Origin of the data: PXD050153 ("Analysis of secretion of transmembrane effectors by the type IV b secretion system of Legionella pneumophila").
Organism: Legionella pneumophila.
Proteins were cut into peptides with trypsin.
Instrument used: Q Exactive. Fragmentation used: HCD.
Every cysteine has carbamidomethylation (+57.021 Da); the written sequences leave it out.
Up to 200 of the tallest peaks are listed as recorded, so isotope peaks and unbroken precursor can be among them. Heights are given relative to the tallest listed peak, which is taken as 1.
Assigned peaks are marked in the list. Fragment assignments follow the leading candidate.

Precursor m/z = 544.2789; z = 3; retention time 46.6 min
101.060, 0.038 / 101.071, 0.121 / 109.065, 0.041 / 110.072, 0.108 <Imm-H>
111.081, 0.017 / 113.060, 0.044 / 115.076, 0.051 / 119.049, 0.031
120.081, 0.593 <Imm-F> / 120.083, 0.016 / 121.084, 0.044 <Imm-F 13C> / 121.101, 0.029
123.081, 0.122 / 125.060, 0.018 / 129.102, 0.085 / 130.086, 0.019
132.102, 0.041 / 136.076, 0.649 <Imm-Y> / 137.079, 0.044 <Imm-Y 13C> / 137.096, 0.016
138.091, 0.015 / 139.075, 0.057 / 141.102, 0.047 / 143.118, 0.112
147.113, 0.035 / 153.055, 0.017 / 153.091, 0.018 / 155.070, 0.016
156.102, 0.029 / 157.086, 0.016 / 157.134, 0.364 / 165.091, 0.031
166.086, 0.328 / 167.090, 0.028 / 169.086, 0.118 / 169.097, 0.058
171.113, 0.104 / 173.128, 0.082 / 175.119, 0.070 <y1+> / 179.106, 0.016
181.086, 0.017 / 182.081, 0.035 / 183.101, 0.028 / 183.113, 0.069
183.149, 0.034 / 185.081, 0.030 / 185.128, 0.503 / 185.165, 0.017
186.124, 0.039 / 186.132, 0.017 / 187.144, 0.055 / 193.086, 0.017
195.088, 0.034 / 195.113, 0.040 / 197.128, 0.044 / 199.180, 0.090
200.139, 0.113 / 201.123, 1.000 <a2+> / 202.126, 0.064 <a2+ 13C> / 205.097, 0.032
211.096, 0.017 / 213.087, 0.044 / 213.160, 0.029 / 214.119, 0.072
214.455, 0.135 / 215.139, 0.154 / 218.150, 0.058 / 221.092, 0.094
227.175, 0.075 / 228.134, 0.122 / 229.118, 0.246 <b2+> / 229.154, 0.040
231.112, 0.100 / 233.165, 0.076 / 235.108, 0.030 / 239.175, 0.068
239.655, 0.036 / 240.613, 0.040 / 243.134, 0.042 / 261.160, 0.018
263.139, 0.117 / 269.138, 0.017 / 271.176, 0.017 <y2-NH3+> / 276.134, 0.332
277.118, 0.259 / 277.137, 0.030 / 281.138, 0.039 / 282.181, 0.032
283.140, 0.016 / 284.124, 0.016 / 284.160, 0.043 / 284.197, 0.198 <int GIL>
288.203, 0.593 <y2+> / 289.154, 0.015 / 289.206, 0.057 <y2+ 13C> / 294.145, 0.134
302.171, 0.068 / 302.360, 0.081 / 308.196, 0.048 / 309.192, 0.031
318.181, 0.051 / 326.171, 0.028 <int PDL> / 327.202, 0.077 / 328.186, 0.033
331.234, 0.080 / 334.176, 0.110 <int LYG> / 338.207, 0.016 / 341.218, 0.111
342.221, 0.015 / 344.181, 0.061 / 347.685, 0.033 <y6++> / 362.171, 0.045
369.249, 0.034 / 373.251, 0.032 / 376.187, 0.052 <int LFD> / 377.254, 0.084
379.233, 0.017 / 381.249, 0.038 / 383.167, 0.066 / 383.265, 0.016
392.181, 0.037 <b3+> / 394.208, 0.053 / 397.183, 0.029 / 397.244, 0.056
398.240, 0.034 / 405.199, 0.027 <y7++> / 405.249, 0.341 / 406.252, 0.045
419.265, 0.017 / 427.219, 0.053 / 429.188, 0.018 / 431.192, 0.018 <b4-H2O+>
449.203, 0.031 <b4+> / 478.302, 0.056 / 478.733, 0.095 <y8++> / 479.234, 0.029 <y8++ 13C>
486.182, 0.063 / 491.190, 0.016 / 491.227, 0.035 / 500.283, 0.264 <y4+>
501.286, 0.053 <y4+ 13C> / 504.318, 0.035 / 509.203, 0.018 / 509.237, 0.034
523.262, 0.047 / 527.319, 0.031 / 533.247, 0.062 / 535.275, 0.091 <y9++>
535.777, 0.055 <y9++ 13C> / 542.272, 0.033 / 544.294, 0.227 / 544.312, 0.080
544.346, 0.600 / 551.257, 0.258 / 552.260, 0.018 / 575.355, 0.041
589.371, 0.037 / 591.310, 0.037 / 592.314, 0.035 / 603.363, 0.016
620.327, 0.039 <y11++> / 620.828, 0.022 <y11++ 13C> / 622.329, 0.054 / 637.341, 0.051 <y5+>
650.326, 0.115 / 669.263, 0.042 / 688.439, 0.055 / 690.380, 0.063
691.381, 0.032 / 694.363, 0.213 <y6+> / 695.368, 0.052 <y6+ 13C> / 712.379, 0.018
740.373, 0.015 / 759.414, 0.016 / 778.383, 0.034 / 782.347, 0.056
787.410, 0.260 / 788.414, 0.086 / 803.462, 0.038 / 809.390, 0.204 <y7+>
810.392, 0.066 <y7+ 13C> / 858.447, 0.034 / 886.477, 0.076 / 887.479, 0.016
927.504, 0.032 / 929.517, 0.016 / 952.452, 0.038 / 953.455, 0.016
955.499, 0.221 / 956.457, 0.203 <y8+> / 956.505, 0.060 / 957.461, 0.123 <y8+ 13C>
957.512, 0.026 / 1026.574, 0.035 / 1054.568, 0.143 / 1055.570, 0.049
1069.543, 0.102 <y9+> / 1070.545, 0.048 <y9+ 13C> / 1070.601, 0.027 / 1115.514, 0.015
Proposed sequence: DLYGILFDGHPDLR
ID confidence: 0.99
Elemental formula: C75H111N19O22; Mass error: -0.1 ppm; Explained intensity: 35%; Species: Legionella pneumophila; Neutral mass: 1629.815 Da; Residues the ladder does not order: D1-L2, P11-D12